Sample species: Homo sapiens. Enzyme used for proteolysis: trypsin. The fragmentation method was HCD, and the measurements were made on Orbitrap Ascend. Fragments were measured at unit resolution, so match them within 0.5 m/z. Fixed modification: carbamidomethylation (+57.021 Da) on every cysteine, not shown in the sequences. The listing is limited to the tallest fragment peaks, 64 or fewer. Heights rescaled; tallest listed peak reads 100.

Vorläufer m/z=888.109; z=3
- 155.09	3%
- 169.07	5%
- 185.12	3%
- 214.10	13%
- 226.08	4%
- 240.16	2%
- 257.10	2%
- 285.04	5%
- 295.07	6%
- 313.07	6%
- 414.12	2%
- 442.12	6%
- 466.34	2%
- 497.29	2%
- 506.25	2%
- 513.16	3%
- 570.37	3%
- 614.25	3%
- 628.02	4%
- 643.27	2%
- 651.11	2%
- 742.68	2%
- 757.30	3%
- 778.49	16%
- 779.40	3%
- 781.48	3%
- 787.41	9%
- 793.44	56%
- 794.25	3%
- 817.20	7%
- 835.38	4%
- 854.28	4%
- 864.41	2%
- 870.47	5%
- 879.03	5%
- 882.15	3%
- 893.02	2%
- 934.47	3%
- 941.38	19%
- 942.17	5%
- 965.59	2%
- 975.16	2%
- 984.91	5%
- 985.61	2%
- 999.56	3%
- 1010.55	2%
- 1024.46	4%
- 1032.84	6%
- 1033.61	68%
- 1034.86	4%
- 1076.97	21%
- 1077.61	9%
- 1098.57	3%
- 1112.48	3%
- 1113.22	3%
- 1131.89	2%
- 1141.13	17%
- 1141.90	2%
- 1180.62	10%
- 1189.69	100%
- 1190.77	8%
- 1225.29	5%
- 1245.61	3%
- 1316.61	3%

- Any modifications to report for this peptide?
  Yes: a heavy SILAC label on R25 and a heavy SILAC label on R29.

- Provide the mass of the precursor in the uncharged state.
  (m/z − 1.00728) × 3 = 2661.305 Da.

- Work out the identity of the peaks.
  b3+ at 214.10, b4+ at 285.04, y4+ at 466.34, y15++ at 778.49, b10+ at 781.48, y25-H2O+++ at 787.41, y25+++ at 793.44, y18++ at 893.02, y19++ at 941.38, y20++ at 984.91, y21++ at 1033.61, y22++ at 1076.97, y23++ at 1112.48, y24++ at 1141.13, y25-H2O++ at 1180.62, y25++ at 1189.69, y26++ at 1225.29

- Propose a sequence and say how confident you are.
  AAAAPGASPSPGGDAAWSEAGPGPR(+10)PLAR(+10)
Assignment confidence: secure, 99%
Other candidates: nothing close

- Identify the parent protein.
  DNA mismatch repair protein Msh6 (MSH6, P52701), residues 34 to 62.